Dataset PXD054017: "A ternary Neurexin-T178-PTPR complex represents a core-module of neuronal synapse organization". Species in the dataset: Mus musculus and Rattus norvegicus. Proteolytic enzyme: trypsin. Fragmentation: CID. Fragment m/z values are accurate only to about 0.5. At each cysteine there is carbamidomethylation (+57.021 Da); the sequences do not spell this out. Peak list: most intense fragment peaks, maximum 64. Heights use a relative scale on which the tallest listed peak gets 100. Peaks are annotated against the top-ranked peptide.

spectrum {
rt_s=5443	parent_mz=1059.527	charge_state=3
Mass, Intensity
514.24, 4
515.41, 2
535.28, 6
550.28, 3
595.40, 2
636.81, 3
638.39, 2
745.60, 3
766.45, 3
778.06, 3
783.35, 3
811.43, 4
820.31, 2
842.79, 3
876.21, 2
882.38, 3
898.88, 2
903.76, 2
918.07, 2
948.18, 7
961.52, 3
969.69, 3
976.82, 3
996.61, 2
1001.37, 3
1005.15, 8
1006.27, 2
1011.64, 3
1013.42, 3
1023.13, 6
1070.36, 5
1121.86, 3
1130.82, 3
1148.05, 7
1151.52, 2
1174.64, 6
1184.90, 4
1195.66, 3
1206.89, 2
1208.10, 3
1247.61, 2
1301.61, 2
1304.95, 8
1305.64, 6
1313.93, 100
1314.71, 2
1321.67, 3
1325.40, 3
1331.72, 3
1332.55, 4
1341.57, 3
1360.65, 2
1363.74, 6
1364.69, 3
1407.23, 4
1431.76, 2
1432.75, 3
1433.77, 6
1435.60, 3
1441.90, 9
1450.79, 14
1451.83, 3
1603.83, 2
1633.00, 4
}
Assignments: y23^2 1313.93, y26^2 1450.79, y26-H2O^2 1441.90, y23-H2O^2 1304.95, b21^2 1148.05, y4 535.28, y24^2 1363.74, y12 1433.77, y6 811.43, y25^2 1407.23, y11 1332.55, y7 882.38, y8 1013.42, b24^2 1321.67, b5 550.28
Match: YLSSVPSNFIGHLQSLTFN[+0.9840]GMAYIDLCK
ID confidence: tentative
Close rivals: YLSSVPSN[+0.9840]FIGHLQSLTFNGMAYIDLCK [speculative]; YLSSVPSNFIGHLQ[+0.9840]SLTFNGMAYIDLCK [speculative]
Precursor neutral mass: 3175.559 Da